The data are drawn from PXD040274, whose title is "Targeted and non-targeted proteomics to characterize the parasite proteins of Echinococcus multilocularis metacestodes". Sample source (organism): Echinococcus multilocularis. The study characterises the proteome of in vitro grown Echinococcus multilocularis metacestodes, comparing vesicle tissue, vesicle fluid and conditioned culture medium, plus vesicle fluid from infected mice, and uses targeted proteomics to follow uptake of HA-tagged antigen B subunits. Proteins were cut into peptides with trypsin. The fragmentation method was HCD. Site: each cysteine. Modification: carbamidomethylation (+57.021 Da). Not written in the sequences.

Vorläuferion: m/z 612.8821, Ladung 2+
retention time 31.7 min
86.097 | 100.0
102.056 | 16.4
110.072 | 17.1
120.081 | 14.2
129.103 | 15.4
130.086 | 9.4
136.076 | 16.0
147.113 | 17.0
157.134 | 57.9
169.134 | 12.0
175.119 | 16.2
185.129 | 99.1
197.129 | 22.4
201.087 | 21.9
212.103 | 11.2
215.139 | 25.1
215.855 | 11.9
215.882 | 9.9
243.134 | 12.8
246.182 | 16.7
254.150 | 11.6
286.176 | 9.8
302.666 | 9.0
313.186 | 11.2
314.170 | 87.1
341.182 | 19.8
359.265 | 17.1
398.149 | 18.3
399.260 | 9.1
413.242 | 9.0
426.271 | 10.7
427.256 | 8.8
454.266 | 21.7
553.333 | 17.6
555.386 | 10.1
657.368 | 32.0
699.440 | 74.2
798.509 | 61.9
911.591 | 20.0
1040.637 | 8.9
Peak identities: 147.113 y1, 246.182 y2, 359.265 y3, 555.386 y5, 699.440 y7, 798.509 y8, 911.591 y9, 1040.637 y10, 185.129 b2, 314.170 b3, 427.256 b4, 129.103 y1-H2O, 130.086 y1-NH3, 157.134 a2, 286.176 a3, 399.260 a4, 169.134 int(PV-CO), 197.129 int(PV), 201.087 int(AE), 215.139 int(EI-CO), 243.134 int(EI), 254.150 int(GPV), 341.182 int(VSGP), 413.242 int(AEIV), 86.097 imm. L/I, 102.056 imm. E
Best candidate: LAEIVSGPVIVK, confident, 99%
Molecular formula: C57H101N13O16
Monoisotopic mass: 1223.7489 Da
Backbone bonds with an ion: 8 of 11
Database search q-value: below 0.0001
Order not fixed by the main ion series: L1-A2, S6-G7, P8-V9